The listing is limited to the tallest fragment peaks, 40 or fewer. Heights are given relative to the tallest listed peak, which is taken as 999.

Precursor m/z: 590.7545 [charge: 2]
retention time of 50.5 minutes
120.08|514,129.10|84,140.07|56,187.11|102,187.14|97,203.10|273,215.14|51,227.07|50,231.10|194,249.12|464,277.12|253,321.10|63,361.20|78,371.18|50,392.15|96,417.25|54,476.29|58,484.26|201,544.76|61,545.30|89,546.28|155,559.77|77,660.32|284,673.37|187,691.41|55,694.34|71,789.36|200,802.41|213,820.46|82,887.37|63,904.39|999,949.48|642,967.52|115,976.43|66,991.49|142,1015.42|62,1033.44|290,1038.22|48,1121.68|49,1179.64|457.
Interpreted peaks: imm(F) = 120.08; a2 = 249.12; b2 = 277.12; y2 = 361.20; b3 = 392.15; y4 = 546.28; y5 = 660.32; y6 = 789.36; y7-NH3 = 887.37; y7 = 904.39; y8-H2O = 1015.42; y8 = 1033.44
Best hit: FEDENGQRW
How sure: 99%
Calculated monoisotopic mass: 1179.4945 Da
Error: -0.0 ppm
Matched intensity: 48%
Bond coverage: 6 of 8
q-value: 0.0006
From protein: Fatty acid CoA ligase Acsl3 (ACSL3, O95573)
Position in protein: 551-559

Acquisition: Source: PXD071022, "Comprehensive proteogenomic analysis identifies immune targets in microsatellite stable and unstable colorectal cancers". The specimen is from Homo sapiens. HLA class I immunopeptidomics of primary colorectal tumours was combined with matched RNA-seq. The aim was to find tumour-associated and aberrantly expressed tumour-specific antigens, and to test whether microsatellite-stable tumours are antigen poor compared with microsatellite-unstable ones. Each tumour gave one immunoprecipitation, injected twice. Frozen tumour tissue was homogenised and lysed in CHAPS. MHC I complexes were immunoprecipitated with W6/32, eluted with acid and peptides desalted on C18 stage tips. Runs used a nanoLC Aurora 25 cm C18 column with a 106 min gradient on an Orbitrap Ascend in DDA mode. Recorded for this sample: material: primary tumor tissue (colon); clinical group: colorectal adenocarcinoma; extract: HLA class I peptides (W6/32 immunoprecipitation). No protease digestion was performed before the peptides were measured. For these measurements the instrument was Orbitrap Ascend.